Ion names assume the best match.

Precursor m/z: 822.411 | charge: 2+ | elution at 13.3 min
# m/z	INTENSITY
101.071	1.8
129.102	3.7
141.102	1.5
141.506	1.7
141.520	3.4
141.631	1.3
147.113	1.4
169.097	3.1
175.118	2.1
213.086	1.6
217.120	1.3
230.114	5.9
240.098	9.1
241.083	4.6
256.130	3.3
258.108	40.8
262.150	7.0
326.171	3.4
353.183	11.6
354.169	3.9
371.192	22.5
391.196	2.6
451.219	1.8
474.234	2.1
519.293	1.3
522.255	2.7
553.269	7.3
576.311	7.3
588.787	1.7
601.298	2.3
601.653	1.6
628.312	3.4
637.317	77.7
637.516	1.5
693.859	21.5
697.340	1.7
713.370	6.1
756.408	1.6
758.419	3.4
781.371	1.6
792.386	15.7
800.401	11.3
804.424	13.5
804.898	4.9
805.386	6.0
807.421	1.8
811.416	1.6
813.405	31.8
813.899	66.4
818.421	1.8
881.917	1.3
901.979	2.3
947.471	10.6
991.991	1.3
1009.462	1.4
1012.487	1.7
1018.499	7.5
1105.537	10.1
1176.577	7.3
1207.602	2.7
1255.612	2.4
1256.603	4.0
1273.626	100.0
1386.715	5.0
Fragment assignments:
m/z 1273.626: y12
m/z 637.317: y12 2+
m/z 813.899: p-NH3 2+
m/z 258.108: b2
m/z 813.405: p-H2O 2+
m/z 371.192: b3
m/z 693.859: y13 2+
m/z 353.183: b3-H2O
m/z 800.401: y7
m/z 947.471: y8
m/z 1105.537: y10
m/z 240.098: b2-H2O
m/z 1018.499: y9
m/z 1176.577: y11
m/z 553.269: y10 2+
m/z 576.311: y5
m/z 262.150: y2
m/z 713.370: y6
m/z 230.114: a2
m/z 1386.715: y13
m/z 241.083: b2-NH3
m/z 1256.603: y12-NH3
m/z 354.169: b3-NH3
m/z 628.312: y12-H2O 2+
m/z 256.130: int PAS
m/z 169.097: int PA
m/z 522.255: b5-NH3
m/z 391.196: y3
m/z 1255.612: y12-H2O
m/z 474.234: y8 2+
m/z 175.118: y1
m/z 451.219: b4-NH3
m/z 101.071: a1
m/z 588.787: y11 2+
m/z 697.340: b7
m/z 141.102: int PA-CO
m/z 519.293: y4
Proposed peptide: QEIPASAFSHGKESR (confident, 99%)
PTMs: none; Calculated mass: 1642.8063 Da; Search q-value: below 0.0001; Protein: Sulfatase (Amuc_0451, B2UNH7); Position in protein: 705-719; Organism: Akkermansia muciniphila; Measured neutral mass: 1642.807 Da; Residues whose order the peaks leave open: Q1-E2

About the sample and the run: The material is from Akkermansia muciniphila ATCC BAA-835. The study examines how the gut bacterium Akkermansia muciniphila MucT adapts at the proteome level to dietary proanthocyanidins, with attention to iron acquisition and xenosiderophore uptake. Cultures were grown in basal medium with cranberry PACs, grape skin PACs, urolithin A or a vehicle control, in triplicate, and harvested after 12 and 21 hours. Proteolysis was carried out with trypsin. Measured on Orbitrap Exploris 480 (HCD).